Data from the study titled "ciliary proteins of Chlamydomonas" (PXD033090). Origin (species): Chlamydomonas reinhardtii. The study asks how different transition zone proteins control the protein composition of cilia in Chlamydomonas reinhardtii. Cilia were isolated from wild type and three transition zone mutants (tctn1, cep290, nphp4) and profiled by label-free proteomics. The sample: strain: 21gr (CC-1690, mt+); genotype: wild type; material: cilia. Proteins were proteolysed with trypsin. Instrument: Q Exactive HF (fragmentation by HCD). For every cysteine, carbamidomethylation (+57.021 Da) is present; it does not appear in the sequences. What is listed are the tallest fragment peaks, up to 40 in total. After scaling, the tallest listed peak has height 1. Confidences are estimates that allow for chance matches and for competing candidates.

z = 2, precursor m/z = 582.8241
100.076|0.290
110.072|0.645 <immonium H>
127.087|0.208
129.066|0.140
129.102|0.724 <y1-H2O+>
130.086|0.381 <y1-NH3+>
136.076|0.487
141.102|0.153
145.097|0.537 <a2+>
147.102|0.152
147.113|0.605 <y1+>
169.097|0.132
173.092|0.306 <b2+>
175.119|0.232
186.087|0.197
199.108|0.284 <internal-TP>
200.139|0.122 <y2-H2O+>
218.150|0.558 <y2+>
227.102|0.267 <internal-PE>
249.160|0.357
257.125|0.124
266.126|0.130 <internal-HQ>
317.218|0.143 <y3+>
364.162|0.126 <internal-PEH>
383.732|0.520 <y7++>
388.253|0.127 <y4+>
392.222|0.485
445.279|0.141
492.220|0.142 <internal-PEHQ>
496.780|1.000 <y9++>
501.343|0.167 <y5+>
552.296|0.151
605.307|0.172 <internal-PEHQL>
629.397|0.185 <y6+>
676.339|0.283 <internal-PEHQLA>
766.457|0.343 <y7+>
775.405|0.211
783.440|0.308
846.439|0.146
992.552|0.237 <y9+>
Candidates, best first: {"ATPEHQLAVAK": "99%"}
Modifications: none
Molecular formula: C51H85N15O16
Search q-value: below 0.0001
Source protein: SAM domain-containing protein (CHLRE_16g687966v5, A0A2K3CW66)
Protein positions: 1004-1014
Species: Chlamydomonas reinhardtii
Order taken from the database: A1-T2, P3-E4